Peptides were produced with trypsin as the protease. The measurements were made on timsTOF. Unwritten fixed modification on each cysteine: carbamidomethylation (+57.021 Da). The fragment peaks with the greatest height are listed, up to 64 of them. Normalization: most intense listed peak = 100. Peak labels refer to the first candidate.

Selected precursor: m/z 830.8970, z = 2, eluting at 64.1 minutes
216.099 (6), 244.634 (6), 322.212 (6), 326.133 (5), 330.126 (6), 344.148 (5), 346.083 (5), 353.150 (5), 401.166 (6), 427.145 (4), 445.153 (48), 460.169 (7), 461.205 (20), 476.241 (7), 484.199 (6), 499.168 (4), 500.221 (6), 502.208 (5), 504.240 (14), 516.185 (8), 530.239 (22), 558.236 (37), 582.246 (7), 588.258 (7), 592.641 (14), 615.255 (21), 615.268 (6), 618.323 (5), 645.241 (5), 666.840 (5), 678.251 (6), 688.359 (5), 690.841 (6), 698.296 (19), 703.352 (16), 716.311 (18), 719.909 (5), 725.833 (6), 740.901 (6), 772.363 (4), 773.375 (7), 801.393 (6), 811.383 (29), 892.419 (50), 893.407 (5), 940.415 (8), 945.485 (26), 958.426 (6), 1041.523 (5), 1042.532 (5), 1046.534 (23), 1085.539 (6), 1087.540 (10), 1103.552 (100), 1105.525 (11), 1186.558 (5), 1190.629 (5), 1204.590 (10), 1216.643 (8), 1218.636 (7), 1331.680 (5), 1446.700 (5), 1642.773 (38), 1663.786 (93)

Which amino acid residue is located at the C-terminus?
Lysine (K).

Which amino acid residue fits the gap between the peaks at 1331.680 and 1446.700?
The separation is 115.020, consistent with aspartate (D) at residue mass 115.027.

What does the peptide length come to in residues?
Its length is 15 residues.

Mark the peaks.
  476.241 y4
  703.352 y6 +NL
  945.485 y8 +IE
  1046.534 y9 +T
  1103.552 y10 +G
  1216.643 y11 +L
  1331.680 y12 +D
  1446.700 y13 +D
  330.126 b3 +VDD
  445.153 b4 +D
  558.236 b5 +L
  615.268 b6 +G
  716.311 b7 +T
  958.426 b9 +IE
  1085.539 y10-H2O
  772.363 y14-H2O^2+
  427.145 b4-H2O
  698.296 b7-H2O
  811.383 b8-H2O
  940.415 b9-H2O
  401.166 internal DDLG

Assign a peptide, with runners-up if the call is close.
VDDDLGTIENLEEAK, confident, 99%